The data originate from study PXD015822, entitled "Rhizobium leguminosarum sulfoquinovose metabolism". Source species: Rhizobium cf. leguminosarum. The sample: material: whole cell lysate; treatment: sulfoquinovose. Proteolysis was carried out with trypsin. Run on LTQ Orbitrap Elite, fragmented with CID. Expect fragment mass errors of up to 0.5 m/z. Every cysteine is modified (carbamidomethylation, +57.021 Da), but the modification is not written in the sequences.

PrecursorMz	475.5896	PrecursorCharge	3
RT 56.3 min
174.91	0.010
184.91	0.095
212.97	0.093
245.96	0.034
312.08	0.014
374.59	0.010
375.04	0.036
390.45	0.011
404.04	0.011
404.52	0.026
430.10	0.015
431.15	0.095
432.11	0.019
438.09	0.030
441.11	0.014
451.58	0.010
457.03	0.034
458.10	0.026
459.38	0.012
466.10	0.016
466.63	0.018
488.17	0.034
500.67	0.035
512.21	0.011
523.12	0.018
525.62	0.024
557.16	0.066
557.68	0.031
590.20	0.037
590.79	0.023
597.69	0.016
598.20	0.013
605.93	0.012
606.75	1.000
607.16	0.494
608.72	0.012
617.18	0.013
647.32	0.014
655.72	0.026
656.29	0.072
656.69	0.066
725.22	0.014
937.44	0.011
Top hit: LVVLHDMELEAR
Match confidence: secure
Error: -1.7 ppm | Bonds covered: 8 of 11 | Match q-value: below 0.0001 | Precursor neutral mass: 1423.747 Da | Residues whose order the peaks leave open: H5-M7, A11-R12
Fragment assignments: 184.91 = a2, 212.97 = b2, 245.96 = y2, 375.04 = y3, 404.52 = b7++, 438.09 = y11+++, 488.17 = y4, 500.67 = y8++, 525.62 = b9++, 557.16 = y9++, 590.20 = b10++, 606.75 = y10++, 656.29 = y11++